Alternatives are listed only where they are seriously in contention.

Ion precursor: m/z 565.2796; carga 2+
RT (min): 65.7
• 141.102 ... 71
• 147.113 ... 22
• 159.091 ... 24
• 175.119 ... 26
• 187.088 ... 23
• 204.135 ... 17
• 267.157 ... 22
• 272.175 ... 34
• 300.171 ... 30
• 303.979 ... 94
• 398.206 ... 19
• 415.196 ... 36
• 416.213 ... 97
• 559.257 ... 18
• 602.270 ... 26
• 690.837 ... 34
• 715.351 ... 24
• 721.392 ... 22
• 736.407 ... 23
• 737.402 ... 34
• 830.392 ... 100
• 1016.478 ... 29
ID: IWDLADPDGK (confidence 0.99)
PTMs: none; Mass error: -0.4 ppm; Share of listed intensity explained: 55%; Bonds covered: 7 of 9; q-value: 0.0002; From protein: Epidermal growth factor receptor substrate 15-like 1 isoform X1 (eps15l1a, A0A8M9PFY2); Organism: Danio rerio; Neutral mass: 1128.545 Da; Residues the ladder does not order: A5-D6, P7-D8
Peak identities: 830.39 is y8 | 416.21 is y4 | 415.20 is b3 | 272.18 is a2 | 300.17 is b2 | 1016.48 is y9 | 602.27 is y6 | 159.09 is imm W | 715.35 is y7 | 147.11 is y1 | 398.21 is y4-H2O | 204.14 is y2

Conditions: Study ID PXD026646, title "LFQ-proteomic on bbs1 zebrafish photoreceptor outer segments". Species sampled: Danio rerio. Sample details: material: photoreceptor outer segments (retina); genotype: bbs1 knockout; time: adult, 5 months; extract: sucrose gradient enriched outer segments. Digestion enzyme: trypsin. Instrument used: Q Exactive HF. Fragmentation used: HCD.